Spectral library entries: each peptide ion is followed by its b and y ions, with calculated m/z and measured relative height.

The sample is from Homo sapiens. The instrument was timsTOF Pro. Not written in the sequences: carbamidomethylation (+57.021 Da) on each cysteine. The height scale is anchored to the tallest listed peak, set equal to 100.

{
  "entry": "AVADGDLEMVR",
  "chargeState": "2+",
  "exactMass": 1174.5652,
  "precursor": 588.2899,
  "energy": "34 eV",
  "mz": [1005.467,405.228,647.354,934.430,534.270,762.381,819.403],
  "intensity": [100,89,88,66,54,45,45],
  "annotation": ["y9","y3","y5","y8","y4","y6","y7"]
}

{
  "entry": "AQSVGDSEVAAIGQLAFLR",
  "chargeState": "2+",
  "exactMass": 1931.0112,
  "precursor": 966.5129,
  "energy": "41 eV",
  "mz": [804.473,774.326,558.252,873.395,1287.742,506.309,944.432,619.393,1015.469,1158.699,443.225,1128.553,386.203,435.271,1059.631,988.594,917.557],
  "intensity": [100,99,97,70,62,59,56,51,46,45,43,36,30,30,20,19,17],
  "annotation": ["y7","b8","b6","b9","y12","y4","b10","y5","b11","y11","b5","b12","b4","y3","y10","y9","y8"]
}

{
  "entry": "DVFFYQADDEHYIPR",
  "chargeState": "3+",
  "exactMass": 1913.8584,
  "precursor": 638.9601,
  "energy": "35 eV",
  "mz": [850.889,558.259,703.820,362.171,814.421,1243.570,685.378,929.448,1115.512,777.355,522.741,548.319,1044.474],
  "intensity": [100,90,86,74,70,66,65,48,45,42,41,32,16],
  "annotation": ["y13^2","y9^2","y11^2","b3","y6","y10","y5","y7","y9","y12^2","y8^2","y4","y8"]
}

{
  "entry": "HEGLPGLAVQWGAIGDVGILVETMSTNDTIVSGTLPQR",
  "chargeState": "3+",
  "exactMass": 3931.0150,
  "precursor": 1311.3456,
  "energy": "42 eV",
  "mz": [758.416,513.314,1431.211,671.383,1042.070,1401.733,857.484],
  "intensity": [100,94,93,83,67,60,59],
  "annotation": ["y7","y4","b28^2","y6","b21^2","y13","y8"]
}

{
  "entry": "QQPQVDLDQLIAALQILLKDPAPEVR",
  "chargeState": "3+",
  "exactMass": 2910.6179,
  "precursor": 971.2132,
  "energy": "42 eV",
  "mz": [1349.706,994.599,668.373,1328.258,1052.112,274.187,809.415],
  "intensity": [100,90,71,63,62,42,17],
  "annotation": ["b12","y18^2","y6","y24^2","y19^2","y2","b7"]
}

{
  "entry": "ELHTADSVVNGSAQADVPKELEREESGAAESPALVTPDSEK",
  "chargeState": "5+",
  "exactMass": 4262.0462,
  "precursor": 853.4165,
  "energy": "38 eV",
  "mz": [959.504,575.267,528.782,888.467,380.193,754.337,853.405,676.315,775.383],
  "intensity": [100,89,77,70,67,42,40,39,39],
  "annotation": ["y9","y5","y10^2","y8","b3","b7","b8","y6","y7"]
}

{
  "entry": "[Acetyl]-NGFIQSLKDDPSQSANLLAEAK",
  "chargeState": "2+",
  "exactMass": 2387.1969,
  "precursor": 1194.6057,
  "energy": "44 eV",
  "mz": [1472.702,418.230,347.193,829.478,930.504,1045.531,916.510,1344.643,1228.653,531.314,1160.558],
  "intensity": [100,95,89,83,73,59,51,50,45,36,32],
  "annotation": ["b13","y4","y3","y8","b8","b9","y9","b12","y12","y5","b10"]
}

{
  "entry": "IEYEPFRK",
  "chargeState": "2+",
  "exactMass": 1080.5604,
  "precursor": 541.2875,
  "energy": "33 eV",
  "mz": [547.335,303.214,450.282,968.484,676.378,839.441],
  "intensity": [100,65,54,50,40,39],
  "annotation": ["y4","y2","y3","y7","y5","y6"]
}

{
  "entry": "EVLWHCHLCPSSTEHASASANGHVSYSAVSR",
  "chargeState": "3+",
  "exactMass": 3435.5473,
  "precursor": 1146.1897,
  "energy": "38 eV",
  "mz": [1247.613,528.282,1334.593,682.352,1181.527,1455.144],
  "intensity": [100,76,69,67,50,46],
  "annotation": ["y12","b4","b24^2","y6","y23^2","y27^2"]
}

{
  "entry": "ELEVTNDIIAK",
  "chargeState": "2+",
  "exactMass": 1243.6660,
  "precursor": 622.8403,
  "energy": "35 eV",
  "mz": [673.388,471.245,774.436,873.504,331.234,243.134,1002.547],
  "intensity": [100,77,63,53,50,46,34],
  "annotation": ["y6","b4","y7","y8","y3","b2","y9"]
}

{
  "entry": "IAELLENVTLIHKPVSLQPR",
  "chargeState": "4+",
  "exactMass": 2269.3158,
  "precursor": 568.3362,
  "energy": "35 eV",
  "mz": [796.468,272.172,694.922,540.339,865.999,587.856,427.255,314.171,922.541,400.230,699.415,1061.621,744.456,600.346,924.562],
  "intensity": [100,71,66,60,53,50,45,44,43,42,38,36,35,29,27],
  "annotation": ["y7","y2","y12^2","b5","y15^2","y10^2","b4","b3","y16^2","y3","y6","y9","y13^2","y5","y8"]
}

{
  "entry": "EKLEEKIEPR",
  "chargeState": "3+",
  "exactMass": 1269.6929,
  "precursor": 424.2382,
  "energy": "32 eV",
  "mz": [500.271,514.298,401.214,642.393,272.172,757.409,771.436,571.332],
  "intensity": [100,90,82,75,74,61,59,8],
  "annotation": ["b4","y4","y3","y5","y2","b6","y6","y9^2"]
}

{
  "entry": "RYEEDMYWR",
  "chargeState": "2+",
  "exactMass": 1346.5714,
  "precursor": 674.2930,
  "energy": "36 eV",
  "mz": [524.262,824.324,693.284,449.214,578.257,770.329,1173.467,899.372,655.302,987.388,1028.414,1191.478,361.198],
  "intensity": [100,83,65,61,58,56,50,48,45,44,33,32,22],
  "annotation": ["y3","b6","b5","b3","b4","y5","b8","y6","y4","b7","y7","y8","y2"]
}

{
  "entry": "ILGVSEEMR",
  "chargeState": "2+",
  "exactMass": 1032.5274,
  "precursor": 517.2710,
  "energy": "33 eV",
  "mz": [807.367,227.175,470.297,284.197,750.345,920.451,859.423],
  "intensity": [100,38,33,29,19,19,3],
  "annotation": ["y7","b2","b5","b3","y6","y8","b8"]
}